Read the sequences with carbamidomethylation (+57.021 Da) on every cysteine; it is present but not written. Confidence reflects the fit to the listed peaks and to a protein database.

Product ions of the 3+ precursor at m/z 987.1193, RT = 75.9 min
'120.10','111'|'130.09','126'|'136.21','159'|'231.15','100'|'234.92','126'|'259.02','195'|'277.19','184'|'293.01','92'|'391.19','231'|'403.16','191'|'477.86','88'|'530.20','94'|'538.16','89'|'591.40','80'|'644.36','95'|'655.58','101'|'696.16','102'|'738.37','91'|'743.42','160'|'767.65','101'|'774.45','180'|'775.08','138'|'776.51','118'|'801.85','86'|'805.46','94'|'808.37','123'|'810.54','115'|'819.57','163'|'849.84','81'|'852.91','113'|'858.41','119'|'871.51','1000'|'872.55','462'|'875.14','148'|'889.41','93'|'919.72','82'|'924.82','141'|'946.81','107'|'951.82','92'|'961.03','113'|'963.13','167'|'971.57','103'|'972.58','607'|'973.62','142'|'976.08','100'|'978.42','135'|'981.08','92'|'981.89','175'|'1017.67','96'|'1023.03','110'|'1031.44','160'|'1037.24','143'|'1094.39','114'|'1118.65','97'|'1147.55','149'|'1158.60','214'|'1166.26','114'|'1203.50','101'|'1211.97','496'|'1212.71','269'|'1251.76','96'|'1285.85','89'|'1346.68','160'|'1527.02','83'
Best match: EFNFPHEYKEYESTWTPEEIVER (0.99)
Bonds covered: 10 of 22; Precursor neutral mass: 2958.336 Da
Fragment matches:
'120.10','111' "imm(F)"|'130.09','126' "?"|'136.21','159' "imm(Y)"|'231.15','100' "?"|'234.92','126' "?"|'259.02','195' "?"|'277.19','184' "b2"|'293.01','92' "?"|'391.19','231' "b3"|'403.16','191' "y3"|'477.86','88' "?"|'530.20','94' "?"|'538.16','89' "b4"|'591.40','80' "?"|'644.36','95' "?"|'655.58','101' "?"|'696.16','102' "?"|'738.37','91' "y12++"|'743.42','160' "?"|'767.65','101' "?"|'774.45','180' "y6"|'775.08','138' "?"|'776.51','118' "?"|'801.85','86' "?"|'805.46','94' "?"|'808.37','123' "y19+++"|'810.54','115' "?"|'819.57','163' "?"|'849.84','81' "?"|'852.91','113' "?"|'858.41','119' "?"|'871.51','1000' "y7"|'872.55','462' "y7 isotope"|'875.14','148' "?"|'889.41','93' "?"|'919.72','82' "?"|'924.82','141' "?"|'946.81','107' "?"|'951.82','92' "?"|'961.03','113' "?"|'963.13','167' "?"|'971.57','103' "?"|'972.58','607' "y8"|'973.62','142' "y8 isotope"|'976.08','100' "?"|'978.42','135' "?"|'981.08','92' "?"|'981.89','175' "?"|'1017.67','96' "?"|'1023.03','110' "?"|'1031.44','160' "?"|'1037.24','143' "?"|'1094.39','114' "?"|'1118.65','97' "?"|'1147.55','149' "?"|'1158.60','214' "y9"|'1166.26','114' "?"|'1203.50','101' "?"|'1211.97','496' "y19++"|'1212.71','269' "?"|'1251.76','96' "?"|'1285.85','89' "?"|'1346.68','160' "y11"|'1527.02','83' "?"

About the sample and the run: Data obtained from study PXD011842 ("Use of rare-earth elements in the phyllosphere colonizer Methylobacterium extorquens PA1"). Material from Methylorubrum extorquens PA1 was analysed. Sample details: strain: PA1; material: bacterial cells. Protease used: trypsin. The fragmentation method was HCD, and the measurements were made on Orbitrap Fusion. Fragment tolerance: 0.5 m/z.